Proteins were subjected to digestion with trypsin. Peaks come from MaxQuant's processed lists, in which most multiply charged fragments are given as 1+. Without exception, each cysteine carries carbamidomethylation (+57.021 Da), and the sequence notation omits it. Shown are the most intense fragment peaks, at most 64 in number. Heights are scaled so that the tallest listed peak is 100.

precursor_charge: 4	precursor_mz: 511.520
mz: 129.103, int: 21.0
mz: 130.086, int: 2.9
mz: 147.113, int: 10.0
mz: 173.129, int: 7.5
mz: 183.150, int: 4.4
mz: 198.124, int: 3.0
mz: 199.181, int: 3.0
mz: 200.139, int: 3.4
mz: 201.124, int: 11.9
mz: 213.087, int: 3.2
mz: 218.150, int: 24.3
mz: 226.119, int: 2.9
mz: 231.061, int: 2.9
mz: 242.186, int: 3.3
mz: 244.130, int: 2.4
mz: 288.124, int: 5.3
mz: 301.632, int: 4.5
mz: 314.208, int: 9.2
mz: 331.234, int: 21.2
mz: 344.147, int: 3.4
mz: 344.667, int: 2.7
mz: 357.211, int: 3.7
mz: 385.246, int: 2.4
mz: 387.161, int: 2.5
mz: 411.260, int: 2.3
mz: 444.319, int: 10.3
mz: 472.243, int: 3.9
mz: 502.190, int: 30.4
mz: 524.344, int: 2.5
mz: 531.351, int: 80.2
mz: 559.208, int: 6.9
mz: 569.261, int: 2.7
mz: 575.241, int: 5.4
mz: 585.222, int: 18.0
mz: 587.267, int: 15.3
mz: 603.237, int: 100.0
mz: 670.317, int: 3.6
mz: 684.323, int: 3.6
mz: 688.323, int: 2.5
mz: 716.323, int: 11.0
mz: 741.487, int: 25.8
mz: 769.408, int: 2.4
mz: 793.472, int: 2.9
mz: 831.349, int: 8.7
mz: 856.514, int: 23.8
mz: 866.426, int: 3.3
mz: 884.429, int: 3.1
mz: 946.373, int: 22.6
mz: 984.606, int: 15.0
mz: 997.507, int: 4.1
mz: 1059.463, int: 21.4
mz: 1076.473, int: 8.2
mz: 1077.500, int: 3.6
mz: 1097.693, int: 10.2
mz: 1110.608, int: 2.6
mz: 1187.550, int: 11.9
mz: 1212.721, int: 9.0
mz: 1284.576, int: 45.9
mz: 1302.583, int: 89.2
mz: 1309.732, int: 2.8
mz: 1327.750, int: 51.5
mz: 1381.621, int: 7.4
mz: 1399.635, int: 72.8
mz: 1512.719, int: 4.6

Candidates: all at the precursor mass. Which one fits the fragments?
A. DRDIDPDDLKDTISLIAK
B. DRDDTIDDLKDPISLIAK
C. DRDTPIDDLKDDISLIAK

Answer: B (DRDDTIDDLKDPISLIAK).

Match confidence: 98%
Explained peaks: 147.113 (y1), 218.150 (y2), 331.234 (y3), 444.319 (y4), 531.351 (y5), 741.487 (y7), 856.514 (y8), 984.606 (y9), 1097.693 (y10), 1212.721 (y11), 1327.750 (y12), 387.161 (b3), 502.190 (b4), 603.237 (b5), 716.323 (b6), 831.349 (b7), 946.373 (b8), 1059.463 (b9), 1187.550 (b10), 1302.583 (b11), 1399.635 (b12), 1512.719 (b13), 129.103 (y1-H2O), 130.086 (y1-NH3), 200.139 (y2-H2O), 201.124 (y2-NH3), 314.208 (y3-NH3), 1309.732 (y12-H2O), 585.222 (b5-H2O), 1284.576 (b11-H2O), 1381.621 (b12-H2O), 575.241 (a5), 688.323 (a6), 213.087 (DP internal), 231.061 (DD internal), 242.186 (LK internal), 244.130 (KD internal), 344.147 (IDD internal), 357.211 (DLK internal), 385.246 (SLIA internal), 411.260 (PISL internal), 472.243 (DDLK internal), 524.344 (PISLI internal)